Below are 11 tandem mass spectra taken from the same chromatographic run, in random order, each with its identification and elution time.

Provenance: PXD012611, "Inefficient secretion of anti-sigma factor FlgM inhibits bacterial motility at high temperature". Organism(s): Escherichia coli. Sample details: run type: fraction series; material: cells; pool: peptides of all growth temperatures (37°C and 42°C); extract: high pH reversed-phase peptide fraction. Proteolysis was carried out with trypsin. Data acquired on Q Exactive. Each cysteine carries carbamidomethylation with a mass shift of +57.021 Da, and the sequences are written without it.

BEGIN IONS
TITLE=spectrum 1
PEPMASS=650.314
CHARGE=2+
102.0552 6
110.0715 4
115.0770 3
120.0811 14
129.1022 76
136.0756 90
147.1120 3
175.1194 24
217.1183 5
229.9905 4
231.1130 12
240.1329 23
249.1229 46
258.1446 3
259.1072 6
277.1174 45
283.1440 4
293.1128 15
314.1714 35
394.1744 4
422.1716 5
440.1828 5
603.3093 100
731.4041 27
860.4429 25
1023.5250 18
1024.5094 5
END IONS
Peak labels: 102.0552: a1; 120.0811: imm F; 136.0756: imm Y; 175.1194: y1; 240.1329: EK-18 internal; 249.1229: a2; 258.1446: EK internal; 259.1072: b2-18; 277.1174: b2; 293.1128: YE internal; 422.1716: b3-18; 440.1828: b3; 603.3093: y5; 731.4041: y6; 860.4429: y7; 1023.5250: y8
Possible peptides:
1. EFYEKPTTER	0.99
Retention time: 18.6 min

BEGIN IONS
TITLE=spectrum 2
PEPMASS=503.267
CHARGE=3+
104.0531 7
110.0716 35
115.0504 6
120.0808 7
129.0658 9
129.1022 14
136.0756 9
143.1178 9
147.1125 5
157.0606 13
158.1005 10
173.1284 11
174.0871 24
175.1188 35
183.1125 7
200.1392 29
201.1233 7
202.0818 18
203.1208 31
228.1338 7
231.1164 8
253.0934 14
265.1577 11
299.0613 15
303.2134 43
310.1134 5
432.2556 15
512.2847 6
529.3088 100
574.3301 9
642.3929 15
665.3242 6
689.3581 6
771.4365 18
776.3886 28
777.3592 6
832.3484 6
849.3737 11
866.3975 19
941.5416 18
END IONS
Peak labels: 110.0716: imm H; 173.1284: SL-28 internal; 174.0871: a2; 175.1188: y1; 183.1125: SL-18 internal; 201.1233: SL internal; 202.0818: b2; 253.0934: DH internal; 265.1577: y4^2; 303.2134: y2; 310.1134: DHG internal; 432.2556: y3; 512.2847: y4-17; 529.3088: y4; 642.3929: y5; 771.4365: y6; 849.3737: b8-17; 866.3975: b8; 941.5416: y8
Possible peptides:
1. NSLDHGIELPEKR	0.99
Retention time: 28.5 min

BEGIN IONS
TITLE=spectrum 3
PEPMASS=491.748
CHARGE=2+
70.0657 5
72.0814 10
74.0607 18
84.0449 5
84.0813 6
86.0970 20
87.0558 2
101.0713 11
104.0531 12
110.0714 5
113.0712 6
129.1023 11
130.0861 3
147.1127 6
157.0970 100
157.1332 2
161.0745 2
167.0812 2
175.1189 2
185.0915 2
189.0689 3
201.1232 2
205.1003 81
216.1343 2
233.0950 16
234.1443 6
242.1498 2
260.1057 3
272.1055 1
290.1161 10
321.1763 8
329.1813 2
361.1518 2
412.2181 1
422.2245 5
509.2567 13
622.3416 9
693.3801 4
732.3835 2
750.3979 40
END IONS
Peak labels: 74.0607: a1; 84.0813: imm K-17; 86.0970: imm L/I; 104.0531: imm M; 129.1023: y1-18; 130.0861: y1-17; 147.1127: y1; 161.0745: MG-28 internal; 189.0689: MG internal; 201.1232: IS internal; 205.1003: a2; 216.1343: y2-18; 233.0950: b2; 234.1443: y2; 242.1498: GAI internal; 260.1057: MGA internal; 272.1055: b3-18; 290.1161: b3; 321.1763: y3; 329.1813: GAIS internal; 361.1518: b4; 422.2245: y4; 509.2567: y5; 622.3416: y6; 693.3801: y7; 732.3835: y8-18; 750.3979: y8
Possible peptides:
1. TMGAISTSSK	0.99
Retention time: 17.3 min

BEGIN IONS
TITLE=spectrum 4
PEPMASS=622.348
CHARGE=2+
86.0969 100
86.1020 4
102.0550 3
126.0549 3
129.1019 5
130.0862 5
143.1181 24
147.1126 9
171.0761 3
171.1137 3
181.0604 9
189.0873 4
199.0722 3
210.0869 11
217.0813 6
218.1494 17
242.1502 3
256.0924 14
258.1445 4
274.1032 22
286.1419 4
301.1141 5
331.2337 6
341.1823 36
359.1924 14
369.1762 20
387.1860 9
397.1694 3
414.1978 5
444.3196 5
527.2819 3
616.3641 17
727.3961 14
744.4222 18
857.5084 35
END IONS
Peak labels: 86.0969: imm L/I; 102.0550: a1; 129.1019: y1-18; 130.0862: y1-17; 143.1181: GI-28 internal; 147.1126: y1; 171.1137: GI internal; 189.0873: a2; 199.0722: b2-18; 217.0813: b2; 218.1494: y2; 242.1502: IQ internal; 256.0924: b3-18; 258.1445: SGI internal; 274.1032: b3; 286.1419: GDL internal; 301.1141: QGD internal; 331.2337: y3; 359.1924: a4; 369.1762: b4-18; 387.1860: b4; 414.1978: IQGD internal; 444.3196: y4; 616.3641: y6; 727.3961: y7-17; 744.4222: y7; 857.5084: y8
Possible peptides:
1. ESGIIQGDLIAK	0.99
Retention time: 46.2 min

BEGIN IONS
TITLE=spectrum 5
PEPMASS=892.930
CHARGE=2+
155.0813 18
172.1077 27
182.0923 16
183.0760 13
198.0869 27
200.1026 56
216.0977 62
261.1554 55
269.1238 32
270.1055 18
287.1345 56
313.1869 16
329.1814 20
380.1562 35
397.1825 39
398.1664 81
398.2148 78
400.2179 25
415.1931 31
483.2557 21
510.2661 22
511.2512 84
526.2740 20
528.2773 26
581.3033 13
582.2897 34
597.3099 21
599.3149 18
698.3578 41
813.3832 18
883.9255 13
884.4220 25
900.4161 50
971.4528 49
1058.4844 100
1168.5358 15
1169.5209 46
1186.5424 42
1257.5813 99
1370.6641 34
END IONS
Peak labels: 172.1077: a2; 182.0923: b2-18; 183.0760: b2-17; 198.0869: SQ-18 internal; 200.1026: b2; 216.0977: SQ internal; 261.1554: y3; 269.1238: b3-18; 270.1055: b3-17; 287.1345: b3; 313.1869: QLA internal; 329.1814: SQL internal; 397.1825: b4-18; 398.1664: b4-17; 398.2148: y4; 400.2179: ASQL internal; 415.1931: b4; 510.2661: b5-18; 511.2512: b5-17; 526.2740: y5; 528.2773: b5; 581.3033: b6-18; 582.2897: b6-17; 597.3099: y6; 599.3149: b6; 698.3578: y7; 813.3832: y8; 883.9255: parent-18^2; 884.4220: parent-17^2; 900.4161: y9; 971.4528: y10; 1058.4844: y11; 1168.5358: y12-18; 1169.5209: y12-17; 1186.5424: y12; 1257.5813: y13; 1370.6641: y14
Possible peptides:
1. QASQLAQSASDTAQHGGK	0.99
Retention time: 17.2 min

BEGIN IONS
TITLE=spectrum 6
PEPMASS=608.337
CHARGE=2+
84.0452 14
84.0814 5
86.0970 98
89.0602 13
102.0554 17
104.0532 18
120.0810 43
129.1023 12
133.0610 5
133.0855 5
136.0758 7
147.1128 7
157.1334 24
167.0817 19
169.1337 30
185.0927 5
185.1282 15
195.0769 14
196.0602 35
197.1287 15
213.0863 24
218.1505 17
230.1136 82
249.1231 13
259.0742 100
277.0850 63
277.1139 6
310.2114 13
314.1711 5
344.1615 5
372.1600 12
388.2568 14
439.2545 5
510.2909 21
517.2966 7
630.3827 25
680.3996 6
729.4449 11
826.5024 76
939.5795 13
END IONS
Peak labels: 84.0452: imm E-18; 84.0814: imm K-17; 86.0970: imm L/I; 102.0554: a1; 104.0532: imm M; 129.1023: y1-18; 147.1128: y1; 169.1337: PV-28 internal; 197.1287: PV internal; 213.0863: b2-64; 218.1505: y2; 259.0742: b2-18; 277.0850: b2; 310.2114: LPV internal; 314.1711: LEA internal; 372.1600: b3-18; 388.2568: y4; 439.2545: PVLE internal; 510.2909: PVLEA internal; 517.2966: y5; 630.3827: y6; 729.4449: y7; 826.5024: y8; 939.5795: y9
Possible peptides:
1. EM(+15.99)LPVLEAVAK	0.99
Retention time: 56.7 min

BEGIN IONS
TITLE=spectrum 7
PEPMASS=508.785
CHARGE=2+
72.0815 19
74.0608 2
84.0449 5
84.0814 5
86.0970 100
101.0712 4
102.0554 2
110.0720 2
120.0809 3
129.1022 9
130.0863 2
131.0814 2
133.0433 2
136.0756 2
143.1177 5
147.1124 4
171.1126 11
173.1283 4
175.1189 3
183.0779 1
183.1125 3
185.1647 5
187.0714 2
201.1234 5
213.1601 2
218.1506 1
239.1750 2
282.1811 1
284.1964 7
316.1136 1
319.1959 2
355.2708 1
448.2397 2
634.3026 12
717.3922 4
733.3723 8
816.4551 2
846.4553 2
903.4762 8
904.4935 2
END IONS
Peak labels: 72.0815: imm V; 74.0608: imm T; 84.0449: imm E-18; 84.0814: imm K-17; 86.0970: imm L/I; 102.0554: imm E; 129.1022: y1-18; 130.0863: y1-17; 143.1177: a2; 147.1124: y1; 171.1126: b2; 185.1647: LV-28 internal; 187.0714: GE internal; 201.1234: y2-17; 213.1601: LV internal; 218.1506: y2; 284.1964: b3; 316.1136: GEE internal; 319.1959: y3; 448.2397: y4; 634.3026: y6; 733.3723: y7; 846.4553: y8; 903.4762: y9
Possible peptides:
1. IGLVGEETAK	0.99
Retention time: 29.0 min

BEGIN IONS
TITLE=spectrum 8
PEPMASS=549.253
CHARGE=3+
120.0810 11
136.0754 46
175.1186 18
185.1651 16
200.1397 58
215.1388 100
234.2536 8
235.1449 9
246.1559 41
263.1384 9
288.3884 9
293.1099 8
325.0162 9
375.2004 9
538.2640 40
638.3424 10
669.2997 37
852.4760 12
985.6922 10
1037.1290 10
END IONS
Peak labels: 136.0754: imm Y; 175.1186: y1; 235.1449: a2; 246.1559: y2; 263.1384: b2; 375.2004: y3; 538.2640: y4; 669.2997: y5
Possible peptides:
1. VYEEIDEVMYEAR	0.99
Retention time: 56.7 min

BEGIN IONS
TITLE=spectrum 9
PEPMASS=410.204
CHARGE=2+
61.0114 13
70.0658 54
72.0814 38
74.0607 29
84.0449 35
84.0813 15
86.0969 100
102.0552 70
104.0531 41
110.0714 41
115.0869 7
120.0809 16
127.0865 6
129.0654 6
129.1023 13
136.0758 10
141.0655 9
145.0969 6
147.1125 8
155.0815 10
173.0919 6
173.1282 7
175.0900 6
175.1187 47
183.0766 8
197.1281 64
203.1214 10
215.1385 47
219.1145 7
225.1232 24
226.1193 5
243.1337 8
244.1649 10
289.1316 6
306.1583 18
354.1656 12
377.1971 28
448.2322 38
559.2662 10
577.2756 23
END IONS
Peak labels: 84.0449: imm E-18; 86.0969: imm L/I; 102.0552: a1; 104.0531: imm M; 175.1187: y1; 215.1385: a2; 225.1232: b2-18; 243.1337: b2; 289.1316: y2-17; 306.1583: y2; 354.1656: b3-18; 377.1971: y3; 448.2322: y4; 559.2662: y5-18; 577.2756: y5
Possible peptides:
1. ELEAAMR	0.99
Retention time: 20.2 min

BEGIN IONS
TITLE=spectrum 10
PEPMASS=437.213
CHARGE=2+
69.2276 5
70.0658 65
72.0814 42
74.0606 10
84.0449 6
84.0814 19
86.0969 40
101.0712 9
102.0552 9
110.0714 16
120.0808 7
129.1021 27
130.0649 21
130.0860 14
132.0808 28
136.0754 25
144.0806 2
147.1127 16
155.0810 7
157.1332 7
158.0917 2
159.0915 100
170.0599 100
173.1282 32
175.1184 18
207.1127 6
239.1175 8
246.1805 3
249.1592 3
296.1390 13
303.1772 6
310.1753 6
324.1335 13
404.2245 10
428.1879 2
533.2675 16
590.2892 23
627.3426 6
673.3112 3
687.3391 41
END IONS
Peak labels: 70.0658: imm P; 74.0606: imm T; 84.0449: imm E-18; 101.0712: imm Q; 102.0552: imm E; 158.0917: y1-17; 159.0915: imm W; 175.1184: y1; 303.1772: y2; 404.2245: y3; 533.2675: y4; 590.2892: y5; 687.3391: y6
Possible peptides:
1. WPGETQR	0.99
Retention time: 19.8 min

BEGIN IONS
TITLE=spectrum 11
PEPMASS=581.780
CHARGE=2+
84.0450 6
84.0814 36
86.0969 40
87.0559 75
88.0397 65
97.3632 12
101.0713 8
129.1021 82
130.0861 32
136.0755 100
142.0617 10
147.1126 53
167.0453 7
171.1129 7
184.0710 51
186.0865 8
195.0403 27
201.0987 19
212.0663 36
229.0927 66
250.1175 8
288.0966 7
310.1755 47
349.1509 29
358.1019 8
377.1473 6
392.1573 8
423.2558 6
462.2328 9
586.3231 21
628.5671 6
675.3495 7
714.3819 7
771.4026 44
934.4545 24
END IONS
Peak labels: 84.0450: imm Q-17; 84.0814: imm K-17; 86.0969: imm L/I; 87.0559: a1; 101.0713: imm Q; 129.1021: y1-18; 130.0861: y1-17; 136.0755: imm Y; 147.1126: y1; 186.0865: GQ internal; 201.0987: a2; 212.0663: b2-17; 229.0927: b2; 310.1755: y2; 349.1509: YGQ internal; 392.1573: b3; 423.2558: y3; 462.2328: GQYL internal; 586.3231: y4; 714.3819: y5; 771.4026: y6
Possible peptides:
1. NNYGQYLYK	0.99
Retention time: 32.9 min